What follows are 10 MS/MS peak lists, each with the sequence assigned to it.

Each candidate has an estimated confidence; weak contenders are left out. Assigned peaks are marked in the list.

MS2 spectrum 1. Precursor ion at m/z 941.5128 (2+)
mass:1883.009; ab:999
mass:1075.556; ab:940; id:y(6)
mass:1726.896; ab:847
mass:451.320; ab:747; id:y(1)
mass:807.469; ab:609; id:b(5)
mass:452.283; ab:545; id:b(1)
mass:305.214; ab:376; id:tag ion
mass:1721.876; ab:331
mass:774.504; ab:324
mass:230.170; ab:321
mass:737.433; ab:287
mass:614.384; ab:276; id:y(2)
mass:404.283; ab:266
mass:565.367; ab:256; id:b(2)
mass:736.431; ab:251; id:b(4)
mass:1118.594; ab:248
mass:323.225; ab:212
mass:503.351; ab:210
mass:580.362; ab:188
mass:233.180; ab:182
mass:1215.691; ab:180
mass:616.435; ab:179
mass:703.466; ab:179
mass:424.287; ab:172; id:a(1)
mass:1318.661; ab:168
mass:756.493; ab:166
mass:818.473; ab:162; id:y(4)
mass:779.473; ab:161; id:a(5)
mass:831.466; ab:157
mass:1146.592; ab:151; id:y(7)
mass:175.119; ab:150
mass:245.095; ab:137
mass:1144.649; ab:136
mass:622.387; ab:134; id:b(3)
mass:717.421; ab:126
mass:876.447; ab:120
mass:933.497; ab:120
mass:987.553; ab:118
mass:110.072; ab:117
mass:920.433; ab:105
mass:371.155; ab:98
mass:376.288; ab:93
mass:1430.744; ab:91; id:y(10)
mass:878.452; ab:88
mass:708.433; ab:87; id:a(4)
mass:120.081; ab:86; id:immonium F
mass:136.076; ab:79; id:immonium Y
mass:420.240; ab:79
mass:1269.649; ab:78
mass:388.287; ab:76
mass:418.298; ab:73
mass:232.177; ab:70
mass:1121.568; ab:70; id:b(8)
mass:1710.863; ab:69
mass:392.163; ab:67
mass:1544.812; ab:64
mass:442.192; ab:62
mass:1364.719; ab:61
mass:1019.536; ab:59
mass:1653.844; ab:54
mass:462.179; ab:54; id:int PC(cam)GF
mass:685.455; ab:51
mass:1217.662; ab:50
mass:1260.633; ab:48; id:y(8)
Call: (tmtpro)-FLGNAPC(cam)GFYK(tmtpro) [confident]
Monoisotopic mass: 1881.0104 Da
Share of listed intensity explained: 41%
Bond coverage: 9 of 10

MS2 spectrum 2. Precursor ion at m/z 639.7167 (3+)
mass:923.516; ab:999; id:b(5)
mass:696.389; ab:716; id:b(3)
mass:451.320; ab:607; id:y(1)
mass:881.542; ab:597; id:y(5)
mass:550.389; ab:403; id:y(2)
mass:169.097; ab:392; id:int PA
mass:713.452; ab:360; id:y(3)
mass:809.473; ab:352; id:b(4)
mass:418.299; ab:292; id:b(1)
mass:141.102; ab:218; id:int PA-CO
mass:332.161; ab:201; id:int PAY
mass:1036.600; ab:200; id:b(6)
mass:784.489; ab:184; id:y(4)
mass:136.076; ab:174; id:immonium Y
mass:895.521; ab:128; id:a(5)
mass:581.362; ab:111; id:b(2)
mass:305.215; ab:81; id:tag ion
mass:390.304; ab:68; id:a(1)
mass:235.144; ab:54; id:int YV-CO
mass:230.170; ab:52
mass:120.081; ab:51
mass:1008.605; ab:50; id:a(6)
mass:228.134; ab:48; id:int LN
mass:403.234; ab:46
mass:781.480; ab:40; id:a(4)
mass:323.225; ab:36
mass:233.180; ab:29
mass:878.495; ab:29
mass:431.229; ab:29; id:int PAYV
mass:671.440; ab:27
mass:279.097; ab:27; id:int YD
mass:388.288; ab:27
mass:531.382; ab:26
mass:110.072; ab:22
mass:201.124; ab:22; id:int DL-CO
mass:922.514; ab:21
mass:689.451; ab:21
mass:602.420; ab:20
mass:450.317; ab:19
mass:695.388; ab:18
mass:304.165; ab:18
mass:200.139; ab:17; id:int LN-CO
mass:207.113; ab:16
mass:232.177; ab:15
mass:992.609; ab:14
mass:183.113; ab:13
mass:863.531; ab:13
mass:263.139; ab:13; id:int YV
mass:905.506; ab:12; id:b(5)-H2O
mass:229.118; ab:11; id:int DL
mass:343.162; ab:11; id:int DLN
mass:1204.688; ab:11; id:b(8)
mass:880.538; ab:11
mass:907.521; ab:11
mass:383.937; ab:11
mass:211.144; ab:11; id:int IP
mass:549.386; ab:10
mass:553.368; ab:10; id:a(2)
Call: (tmtpro)-IYDLNIPAYVK(tmtpro) [confident]
Monoisotopic mass: 1916.1268 Da
Share of listed intensity explained: 92%
Bond coverage: 10 of 10

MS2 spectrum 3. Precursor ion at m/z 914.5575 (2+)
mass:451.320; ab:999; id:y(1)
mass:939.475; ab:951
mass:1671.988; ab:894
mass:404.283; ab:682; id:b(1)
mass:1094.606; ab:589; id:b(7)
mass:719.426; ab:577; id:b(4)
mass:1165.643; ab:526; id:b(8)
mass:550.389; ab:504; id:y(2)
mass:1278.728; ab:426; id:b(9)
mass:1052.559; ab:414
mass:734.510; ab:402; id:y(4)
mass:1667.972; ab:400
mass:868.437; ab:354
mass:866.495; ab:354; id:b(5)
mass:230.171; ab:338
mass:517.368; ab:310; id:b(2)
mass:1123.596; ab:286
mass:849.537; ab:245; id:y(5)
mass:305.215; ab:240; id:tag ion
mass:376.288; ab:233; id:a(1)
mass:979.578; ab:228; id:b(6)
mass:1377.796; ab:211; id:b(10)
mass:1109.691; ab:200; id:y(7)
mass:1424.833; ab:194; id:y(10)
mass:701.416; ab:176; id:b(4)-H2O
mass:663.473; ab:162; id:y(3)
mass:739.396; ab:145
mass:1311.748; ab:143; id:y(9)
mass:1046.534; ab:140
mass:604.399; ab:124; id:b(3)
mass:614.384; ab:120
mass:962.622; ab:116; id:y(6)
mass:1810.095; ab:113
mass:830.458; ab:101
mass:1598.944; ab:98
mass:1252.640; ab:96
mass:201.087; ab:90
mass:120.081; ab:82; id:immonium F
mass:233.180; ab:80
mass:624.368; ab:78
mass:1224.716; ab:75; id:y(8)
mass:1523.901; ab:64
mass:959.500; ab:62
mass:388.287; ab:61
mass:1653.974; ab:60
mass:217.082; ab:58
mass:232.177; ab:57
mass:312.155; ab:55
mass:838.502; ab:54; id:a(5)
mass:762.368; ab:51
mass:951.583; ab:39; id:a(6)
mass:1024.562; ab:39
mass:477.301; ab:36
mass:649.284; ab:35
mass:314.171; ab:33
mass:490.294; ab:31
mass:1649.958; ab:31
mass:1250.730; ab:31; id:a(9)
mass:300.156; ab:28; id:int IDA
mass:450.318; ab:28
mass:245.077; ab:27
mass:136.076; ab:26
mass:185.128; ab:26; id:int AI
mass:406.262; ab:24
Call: (tmtpro)-VLSDFIDAIVK(tmtpro) [confident]
Monoisotopic mass: 1827.1003 Da
Share of listed intensity explained: 59%
Bond coverage: 10 of 10

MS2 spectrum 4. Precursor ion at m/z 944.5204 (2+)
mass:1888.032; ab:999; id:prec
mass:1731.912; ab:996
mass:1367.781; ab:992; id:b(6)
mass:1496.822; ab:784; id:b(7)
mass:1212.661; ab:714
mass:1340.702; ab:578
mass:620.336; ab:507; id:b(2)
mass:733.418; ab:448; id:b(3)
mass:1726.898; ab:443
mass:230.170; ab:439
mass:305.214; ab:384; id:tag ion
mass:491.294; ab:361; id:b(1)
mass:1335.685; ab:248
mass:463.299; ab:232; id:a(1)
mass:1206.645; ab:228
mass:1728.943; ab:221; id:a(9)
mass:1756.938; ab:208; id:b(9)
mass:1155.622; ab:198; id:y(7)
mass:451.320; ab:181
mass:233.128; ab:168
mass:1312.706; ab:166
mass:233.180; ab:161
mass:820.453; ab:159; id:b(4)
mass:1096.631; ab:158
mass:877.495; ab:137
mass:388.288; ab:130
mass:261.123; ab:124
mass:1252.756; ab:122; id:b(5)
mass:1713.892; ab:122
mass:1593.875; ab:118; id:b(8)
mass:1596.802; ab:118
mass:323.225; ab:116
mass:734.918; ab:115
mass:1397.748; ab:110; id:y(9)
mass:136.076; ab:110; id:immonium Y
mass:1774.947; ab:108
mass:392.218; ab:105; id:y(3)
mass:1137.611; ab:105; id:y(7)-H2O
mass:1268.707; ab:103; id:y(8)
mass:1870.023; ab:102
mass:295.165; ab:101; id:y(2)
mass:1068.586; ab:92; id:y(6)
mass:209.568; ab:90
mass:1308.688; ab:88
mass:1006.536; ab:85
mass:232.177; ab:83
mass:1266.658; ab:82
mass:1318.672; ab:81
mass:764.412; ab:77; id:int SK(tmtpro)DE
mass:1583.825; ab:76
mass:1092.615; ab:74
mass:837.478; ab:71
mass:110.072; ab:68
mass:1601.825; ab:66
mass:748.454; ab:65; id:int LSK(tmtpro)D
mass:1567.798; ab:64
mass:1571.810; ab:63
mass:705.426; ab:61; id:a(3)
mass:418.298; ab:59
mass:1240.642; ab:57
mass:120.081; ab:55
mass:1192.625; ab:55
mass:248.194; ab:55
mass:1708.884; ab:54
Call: (tmtpro)-WELSK(tmtpro)DEPYL [confident]
Monoisotopic mass: 1887.0275 Da
Share of listed intensity explained: 49%
Bond coverage: 9 of 9

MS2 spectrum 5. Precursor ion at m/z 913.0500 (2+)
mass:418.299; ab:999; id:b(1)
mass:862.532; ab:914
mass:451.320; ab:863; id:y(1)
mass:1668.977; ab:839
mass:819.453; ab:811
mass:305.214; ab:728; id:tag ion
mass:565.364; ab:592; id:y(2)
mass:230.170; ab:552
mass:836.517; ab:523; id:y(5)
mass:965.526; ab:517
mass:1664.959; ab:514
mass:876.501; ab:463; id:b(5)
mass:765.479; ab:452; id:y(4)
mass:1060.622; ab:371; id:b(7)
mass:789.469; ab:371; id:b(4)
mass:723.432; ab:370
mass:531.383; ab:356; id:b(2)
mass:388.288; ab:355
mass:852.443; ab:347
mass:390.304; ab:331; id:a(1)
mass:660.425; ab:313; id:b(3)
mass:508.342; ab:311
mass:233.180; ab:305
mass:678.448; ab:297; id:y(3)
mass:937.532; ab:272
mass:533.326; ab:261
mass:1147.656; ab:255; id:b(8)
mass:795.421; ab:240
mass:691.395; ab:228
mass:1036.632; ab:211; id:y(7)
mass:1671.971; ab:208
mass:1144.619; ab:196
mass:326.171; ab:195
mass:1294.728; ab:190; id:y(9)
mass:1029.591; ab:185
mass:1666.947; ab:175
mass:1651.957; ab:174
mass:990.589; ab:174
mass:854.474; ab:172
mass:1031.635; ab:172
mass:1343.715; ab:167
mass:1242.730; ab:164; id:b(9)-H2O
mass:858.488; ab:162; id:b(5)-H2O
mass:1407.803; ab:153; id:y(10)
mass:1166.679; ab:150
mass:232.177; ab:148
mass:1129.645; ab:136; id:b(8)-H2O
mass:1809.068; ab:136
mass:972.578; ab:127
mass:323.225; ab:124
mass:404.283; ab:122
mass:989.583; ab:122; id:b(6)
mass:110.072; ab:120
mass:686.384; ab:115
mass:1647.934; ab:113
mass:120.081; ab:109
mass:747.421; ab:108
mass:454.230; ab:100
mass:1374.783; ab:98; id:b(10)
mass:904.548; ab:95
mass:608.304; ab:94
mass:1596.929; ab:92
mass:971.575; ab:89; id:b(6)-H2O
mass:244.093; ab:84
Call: (tmtpro)-LLEESIASLNK(tmtpro) [confident]
Monoisotopic mass: 1824.0854 Da
Share of listed intensity explained: 44%
Bond coverage: 10 of 10

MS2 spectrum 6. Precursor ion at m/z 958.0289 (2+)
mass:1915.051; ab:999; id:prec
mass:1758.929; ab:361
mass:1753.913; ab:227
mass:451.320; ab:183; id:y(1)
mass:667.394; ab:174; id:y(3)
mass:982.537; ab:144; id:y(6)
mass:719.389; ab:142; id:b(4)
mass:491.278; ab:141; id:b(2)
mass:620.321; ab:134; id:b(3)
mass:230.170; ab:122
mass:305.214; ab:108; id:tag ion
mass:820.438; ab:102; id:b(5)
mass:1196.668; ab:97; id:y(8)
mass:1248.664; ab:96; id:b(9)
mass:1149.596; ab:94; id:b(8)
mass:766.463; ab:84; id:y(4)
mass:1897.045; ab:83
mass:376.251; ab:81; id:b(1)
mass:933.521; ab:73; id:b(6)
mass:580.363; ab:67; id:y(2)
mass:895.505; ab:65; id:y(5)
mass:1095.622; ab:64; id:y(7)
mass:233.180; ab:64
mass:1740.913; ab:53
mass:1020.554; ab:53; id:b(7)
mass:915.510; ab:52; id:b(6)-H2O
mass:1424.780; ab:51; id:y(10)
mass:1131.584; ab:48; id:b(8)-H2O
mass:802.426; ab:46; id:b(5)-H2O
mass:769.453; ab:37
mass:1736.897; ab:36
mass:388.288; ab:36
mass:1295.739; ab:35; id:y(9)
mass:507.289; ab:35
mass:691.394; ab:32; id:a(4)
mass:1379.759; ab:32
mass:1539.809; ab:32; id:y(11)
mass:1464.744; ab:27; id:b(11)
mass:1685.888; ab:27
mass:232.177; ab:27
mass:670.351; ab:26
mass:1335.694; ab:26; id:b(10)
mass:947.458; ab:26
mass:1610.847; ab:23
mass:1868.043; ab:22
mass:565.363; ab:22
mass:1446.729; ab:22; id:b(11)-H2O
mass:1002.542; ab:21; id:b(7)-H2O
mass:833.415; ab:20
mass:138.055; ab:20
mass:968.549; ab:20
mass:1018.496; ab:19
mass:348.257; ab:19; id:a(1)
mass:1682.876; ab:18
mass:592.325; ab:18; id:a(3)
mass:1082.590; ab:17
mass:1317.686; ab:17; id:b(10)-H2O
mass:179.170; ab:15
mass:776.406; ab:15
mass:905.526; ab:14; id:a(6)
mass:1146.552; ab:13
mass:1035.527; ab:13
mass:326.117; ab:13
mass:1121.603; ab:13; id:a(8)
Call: (tmtpro)-ADEVTLSEVSEK(tmtpro) [confident]
Monoisotopic mass: 1914.0443 Da
Share of listed intensity explained: 70%
Bond coverage: 11 of 11

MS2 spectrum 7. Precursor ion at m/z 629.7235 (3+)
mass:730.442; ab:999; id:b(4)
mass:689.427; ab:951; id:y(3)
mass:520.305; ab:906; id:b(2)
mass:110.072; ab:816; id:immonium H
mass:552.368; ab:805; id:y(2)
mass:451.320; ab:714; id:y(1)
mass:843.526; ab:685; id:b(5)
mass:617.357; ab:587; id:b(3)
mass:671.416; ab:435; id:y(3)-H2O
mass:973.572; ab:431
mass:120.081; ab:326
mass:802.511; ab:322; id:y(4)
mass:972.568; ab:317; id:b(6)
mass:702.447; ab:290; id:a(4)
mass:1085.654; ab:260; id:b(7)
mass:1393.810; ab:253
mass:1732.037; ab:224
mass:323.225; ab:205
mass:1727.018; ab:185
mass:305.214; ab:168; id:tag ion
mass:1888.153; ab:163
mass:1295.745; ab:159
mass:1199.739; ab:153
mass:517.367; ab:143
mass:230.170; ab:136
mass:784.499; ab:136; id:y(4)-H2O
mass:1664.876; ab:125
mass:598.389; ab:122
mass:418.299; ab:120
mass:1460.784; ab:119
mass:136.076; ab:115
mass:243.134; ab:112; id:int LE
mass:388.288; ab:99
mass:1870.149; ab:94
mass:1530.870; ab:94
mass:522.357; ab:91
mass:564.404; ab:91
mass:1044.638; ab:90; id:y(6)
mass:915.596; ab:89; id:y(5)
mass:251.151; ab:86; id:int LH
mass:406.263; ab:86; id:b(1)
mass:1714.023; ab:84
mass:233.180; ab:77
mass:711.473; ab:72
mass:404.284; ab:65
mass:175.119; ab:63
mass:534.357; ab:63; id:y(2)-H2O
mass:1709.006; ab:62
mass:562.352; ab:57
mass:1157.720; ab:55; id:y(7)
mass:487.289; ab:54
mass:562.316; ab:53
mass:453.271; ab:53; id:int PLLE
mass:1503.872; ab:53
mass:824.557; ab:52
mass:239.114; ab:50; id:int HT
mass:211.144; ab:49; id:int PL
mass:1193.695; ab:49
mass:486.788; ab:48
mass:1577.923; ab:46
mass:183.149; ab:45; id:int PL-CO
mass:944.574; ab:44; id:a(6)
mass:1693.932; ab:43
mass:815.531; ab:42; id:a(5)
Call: (tmtpro)-TNPLLEILHTK(tmtpro) [confident]
Monoisotopic mass: 1886.1486 Da
Share of listed intensity explained: 68%
Bond coverage: 10 of 10

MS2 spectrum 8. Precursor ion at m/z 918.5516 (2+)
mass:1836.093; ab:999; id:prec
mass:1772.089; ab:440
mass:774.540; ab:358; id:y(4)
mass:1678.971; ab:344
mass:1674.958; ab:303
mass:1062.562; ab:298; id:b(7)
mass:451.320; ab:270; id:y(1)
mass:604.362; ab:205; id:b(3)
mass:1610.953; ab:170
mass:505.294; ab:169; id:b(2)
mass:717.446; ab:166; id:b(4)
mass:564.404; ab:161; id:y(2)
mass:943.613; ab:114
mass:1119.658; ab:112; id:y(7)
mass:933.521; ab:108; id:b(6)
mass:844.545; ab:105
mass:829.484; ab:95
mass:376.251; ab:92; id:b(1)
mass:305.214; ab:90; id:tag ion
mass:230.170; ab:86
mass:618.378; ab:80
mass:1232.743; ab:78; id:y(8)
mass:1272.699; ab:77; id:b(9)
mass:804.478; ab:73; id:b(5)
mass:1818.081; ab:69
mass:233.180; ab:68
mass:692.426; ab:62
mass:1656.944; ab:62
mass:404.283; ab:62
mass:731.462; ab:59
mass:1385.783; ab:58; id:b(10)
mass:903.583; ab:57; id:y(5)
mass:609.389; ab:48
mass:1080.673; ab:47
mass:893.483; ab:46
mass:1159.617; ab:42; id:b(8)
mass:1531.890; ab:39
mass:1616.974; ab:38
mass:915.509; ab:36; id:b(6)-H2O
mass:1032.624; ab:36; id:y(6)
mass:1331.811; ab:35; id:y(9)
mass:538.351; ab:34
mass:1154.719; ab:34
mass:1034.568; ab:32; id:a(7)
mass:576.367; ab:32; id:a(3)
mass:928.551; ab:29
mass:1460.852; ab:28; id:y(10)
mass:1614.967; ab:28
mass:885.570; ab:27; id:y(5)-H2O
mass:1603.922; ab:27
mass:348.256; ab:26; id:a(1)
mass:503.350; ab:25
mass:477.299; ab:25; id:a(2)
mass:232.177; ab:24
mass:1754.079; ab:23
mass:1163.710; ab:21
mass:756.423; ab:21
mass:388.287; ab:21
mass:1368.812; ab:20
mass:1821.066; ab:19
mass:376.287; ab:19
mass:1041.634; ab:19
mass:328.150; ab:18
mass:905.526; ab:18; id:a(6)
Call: (tmtpro)-AEVLSEEPILK(tmtpro) [confident]
Monoisotopic mass: 1835.0901 Da
Share of listed intensity explained: 58%
Bond coverage: 10 of 10

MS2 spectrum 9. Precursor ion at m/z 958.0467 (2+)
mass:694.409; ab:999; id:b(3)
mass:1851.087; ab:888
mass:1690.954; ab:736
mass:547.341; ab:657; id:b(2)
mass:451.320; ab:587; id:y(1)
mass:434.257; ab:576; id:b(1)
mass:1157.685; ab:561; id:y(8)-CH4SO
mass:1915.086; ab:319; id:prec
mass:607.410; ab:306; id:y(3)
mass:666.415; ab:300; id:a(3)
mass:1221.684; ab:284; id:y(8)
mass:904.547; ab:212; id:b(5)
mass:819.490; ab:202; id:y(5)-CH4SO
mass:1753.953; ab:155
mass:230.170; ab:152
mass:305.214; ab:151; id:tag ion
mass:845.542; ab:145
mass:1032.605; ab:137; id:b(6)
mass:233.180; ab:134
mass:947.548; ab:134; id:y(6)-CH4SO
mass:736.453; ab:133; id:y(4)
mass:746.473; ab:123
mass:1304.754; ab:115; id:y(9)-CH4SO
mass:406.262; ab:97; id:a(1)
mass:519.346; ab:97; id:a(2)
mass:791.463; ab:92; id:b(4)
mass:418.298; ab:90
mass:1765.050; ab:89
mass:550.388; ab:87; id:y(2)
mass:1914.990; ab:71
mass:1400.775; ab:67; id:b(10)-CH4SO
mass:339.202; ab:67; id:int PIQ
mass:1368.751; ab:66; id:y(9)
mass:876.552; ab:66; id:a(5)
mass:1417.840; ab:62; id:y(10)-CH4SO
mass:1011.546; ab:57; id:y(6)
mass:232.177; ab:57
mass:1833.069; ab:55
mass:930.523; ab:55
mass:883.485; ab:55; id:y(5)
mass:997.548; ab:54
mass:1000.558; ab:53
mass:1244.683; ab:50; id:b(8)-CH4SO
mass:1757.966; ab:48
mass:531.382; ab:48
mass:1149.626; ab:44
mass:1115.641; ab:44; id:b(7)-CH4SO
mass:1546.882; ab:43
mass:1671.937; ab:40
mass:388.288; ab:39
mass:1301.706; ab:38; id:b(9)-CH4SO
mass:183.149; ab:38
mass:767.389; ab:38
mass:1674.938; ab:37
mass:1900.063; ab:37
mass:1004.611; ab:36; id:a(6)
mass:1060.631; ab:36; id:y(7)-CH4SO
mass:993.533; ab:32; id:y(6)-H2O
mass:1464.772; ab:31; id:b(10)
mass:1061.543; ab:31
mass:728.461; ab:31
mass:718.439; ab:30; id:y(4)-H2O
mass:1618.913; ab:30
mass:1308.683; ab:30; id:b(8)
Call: (tmtpro)-ELFPIQM(ox)EGVK(tmtpro) [confident]
Monoisotopic mass: 1914.0782 Da
Share of listed intensity explained: 67%
Bond coverage: 10 of 10

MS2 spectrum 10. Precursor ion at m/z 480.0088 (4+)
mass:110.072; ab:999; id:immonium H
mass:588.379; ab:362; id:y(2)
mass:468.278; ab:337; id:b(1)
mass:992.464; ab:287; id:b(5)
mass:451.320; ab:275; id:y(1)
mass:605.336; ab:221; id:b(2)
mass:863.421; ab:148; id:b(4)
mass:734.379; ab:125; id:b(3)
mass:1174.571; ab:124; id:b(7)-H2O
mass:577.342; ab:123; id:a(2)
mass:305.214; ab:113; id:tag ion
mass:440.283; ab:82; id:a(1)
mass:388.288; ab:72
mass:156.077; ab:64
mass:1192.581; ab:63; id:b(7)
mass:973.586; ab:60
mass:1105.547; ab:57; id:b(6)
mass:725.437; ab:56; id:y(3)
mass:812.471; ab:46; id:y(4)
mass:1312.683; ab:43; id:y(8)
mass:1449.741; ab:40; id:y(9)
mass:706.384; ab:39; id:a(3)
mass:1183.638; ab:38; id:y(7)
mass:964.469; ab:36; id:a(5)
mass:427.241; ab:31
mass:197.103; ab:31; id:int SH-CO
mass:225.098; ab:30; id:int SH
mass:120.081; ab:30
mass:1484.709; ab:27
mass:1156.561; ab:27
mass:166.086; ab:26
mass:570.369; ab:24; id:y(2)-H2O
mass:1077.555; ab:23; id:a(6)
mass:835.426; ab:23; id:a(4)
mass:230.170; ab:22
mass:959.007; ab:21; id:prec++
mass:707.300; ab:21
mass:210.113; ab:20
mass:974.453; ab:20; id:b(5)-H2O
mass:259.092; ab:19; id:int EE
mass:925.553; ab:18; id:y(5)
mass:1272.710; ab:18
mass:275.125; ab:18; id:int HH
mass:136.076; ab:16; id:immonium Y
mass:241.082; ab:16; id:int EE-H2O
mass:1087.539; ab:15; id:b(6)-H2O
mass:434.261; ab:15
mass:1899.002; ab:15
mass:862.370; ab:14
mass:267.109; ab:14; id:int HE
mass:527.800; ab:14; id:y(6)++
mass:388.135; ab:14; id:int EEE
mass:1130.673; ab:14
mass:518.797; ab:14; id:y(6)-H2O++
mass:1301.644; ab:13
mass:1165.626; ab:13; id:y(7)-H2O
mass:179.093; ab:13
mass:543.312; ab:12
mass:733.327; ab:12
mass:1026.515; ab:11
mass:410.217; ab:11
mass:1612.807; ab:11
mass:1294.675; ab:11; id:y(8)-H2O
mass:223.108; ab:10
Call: (tmtpro)-YHEEEISHHK(tmtpro) [confident]
Monoisotopic mass: 1916.0038 Da
Share of listed intensity explained: 87%
Bond coverage: 9 of 9

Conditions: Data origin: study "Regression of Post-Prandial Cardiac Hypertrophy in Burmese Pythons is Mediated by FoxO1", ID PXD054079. The sample analysed here came from Python bivittatus. For digestion, trypsin was used. The instrument in this experiment was Q Exactive HF-X. Note that fragments of known charge are reported as if singly charged.